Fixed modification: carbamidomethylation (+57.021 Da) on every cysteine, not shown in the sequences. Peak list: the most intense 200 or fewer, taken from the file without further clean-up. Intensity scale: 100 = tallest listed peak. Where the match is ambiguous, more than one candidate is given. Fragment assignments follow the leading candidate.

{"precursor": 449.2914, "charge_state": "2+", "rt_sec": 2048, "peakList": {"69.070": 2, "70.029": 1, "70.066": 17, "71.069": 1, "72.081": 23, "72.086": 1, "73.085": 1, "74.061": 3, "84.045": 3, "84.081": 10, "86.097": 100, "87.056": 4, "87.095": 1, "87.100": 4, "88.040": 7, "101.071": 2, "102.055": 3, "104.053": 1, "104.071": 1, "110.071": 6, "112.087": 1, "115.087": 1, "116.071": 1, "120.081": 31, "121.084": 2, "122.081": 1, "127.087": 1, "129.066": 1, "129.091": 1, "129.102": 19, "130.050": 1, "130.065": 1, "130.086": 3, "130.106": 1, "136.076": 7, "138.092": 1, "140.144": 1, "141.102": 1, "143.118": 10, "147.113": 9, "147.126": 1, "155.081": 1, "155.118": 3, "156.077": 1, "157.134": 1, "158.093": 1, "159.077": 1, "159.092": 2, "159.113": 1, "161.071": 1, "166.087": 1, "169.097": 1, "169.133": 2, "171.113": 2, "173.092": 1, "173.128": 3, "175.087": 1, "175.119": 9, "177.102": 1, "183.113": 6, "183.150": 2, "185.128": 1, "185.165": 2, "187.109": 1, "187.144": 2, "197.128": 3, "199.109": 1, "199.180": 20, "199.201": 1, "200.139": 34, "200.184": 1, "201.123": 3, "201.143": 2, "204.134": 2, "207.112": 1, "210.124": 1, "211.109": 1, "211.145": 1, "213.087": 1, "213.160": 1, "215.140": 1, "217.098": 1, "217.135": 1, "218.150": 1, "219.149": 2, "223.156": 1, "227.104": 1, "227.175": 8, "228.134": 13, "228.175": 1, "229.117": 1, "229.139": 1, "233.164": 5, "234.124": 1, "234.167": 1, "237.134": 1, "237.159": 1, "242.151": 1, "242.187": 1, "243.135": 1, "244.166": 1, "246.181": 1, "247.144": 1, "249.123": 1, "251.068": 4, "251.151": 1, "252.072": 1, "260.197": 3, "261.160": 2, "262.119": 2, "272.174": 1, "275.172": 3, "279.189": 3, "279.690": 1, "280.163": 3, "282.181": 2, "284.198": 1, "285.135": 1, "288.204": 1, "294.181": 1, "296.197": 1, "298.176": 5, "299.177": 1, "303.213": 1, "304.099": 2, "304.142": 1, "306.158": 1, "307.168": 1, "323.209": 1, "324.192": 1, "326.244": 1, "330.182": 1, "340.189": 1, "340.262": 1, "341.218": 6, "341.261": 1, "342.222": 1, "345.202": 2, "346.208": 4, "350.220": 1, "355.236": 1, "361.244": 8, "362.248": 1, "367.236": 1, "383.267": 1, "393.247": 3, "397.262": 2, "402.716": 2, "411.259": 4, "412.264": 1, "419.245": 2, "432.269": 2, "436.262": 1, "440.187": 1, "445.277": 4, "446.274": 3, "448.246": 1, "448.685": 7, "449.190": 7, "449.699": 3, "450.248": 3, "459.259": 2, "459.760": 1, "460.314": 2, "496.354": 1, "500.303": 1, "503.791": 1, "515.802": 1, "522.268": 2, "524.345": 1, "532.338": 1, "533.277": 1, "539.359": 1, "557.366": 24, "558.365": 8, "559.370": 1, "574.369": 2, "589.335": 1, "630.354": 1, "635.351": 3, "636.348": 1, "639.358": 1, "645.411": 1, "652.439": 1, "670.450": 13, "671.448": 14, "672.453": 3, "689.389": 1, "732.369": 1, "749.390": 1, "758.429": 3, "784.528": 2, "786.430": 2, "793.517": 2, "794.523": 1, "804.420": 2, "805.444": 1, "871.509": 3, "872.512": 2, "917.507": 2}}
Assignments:
147.113: y1
260.197: y2
361.244: y3
460.314: y4
557.366: y5
279.189: y5²⁺
670.450: y6
228.134: b2
341.218: b3
129.102: y1-H2O
130.086: y1-NH3
242.187: y2-H2O
539.359: y5-H2O
652.439: y6-H2O
383.267: y7-H2O²⁺
210.124: b2-H2O
211.109: b2-NH3
323.209: b3-H2O
324.192: b3-NH3
87.056: a1
200.139: a2
169.133: internal PV-CO
173.128: internal VT-CO
183.113: internal VT-H2O
183.150: internal LP-CO
187.144: internal TL-CO
197.128: internal PV
199.180: internal LL-CO
201.123: internal VT
211.145: internal LP
215.140: internal TL
227.175: internal LL
280.163: internal PVT-H2O
298.176: internal PVT
411.259: internal LPVT
70.066: imm P
72.081: imm V
74.061: imm T
84.081: imm K-NH3
86.097: imm L/I
71.069: imm P iso1
73.085: imm V iso1
87.100: imm L/I iso1
200.184: internal LL-CO iso1
201.143: a2 iso1
229.139: b2 iso1
279.690: y5²⁺ iso1
299.177: internal PVT iso1
342.222: b3 iso1
362.248: y3 iso1
412.264: internal LPVT iso1
558.365: y5 iso1
559.370: y5 iso2
Peptide candidates: {"NLLPVTLK": 0.99}
Mass error: -1.4 ppm
Backbone bonds with an ion: 6 of 7
From protein: Transglutaminase-like domain-containing protein (pdam_00009945, A0A3M6UU22)
Looks chimeric with: GLFIIDDKGTLR (3+, m/z 449.93): b2 171.113, y1 175.119, y2 288.204, y4 446.274, y5 574.369, y7 804.420, y8 917.507

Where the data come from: Source species: Pocillopora acuta. Conditions of this sample: material: whole larvae (pool of 10); time: stage 4 settler. The protein sample was treated with trypsin for digestion. MS instrument: Q Exactive HF | fragmentation: HCD.